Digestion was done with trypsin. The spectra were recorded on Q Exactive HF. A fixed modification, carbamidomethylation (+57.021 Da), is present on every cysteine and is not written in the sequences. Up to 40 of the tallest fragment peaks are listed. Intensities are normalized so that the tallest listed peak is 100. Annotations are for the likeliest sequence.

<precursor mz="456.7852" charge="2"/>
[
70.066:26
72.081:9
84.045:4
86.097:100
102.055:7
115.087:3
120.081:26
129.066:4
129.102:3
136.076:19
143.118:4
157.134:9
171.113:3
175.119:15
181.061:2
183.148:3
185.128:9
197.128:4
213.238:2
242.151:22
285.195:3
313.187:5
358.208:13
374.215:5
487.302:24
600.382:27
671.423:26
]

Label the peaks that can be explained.
y1 +R 175.119; y3 +QA 374.215; y4 +L 487.302; y5 +L 600.382; y6 +A 671.423; b2 +AG 129.066; b3 +L 242.151; b4 +A 313.187; int GL-CO 143.118; int LA-CO 157.134; int GL 171.113; int LA 185.128; imm. Q-NH3 84.045; imm. L/I 86.097

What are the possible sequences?
* AGLALLQAR, 99%

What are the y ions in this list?
y1, y3, y4, y5 and y6.

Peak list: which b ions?
b2, b3 and b4.

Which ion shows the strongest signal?
It is imm. L/I at m/z 86.097: the immonium ion of leucine or isoleucine.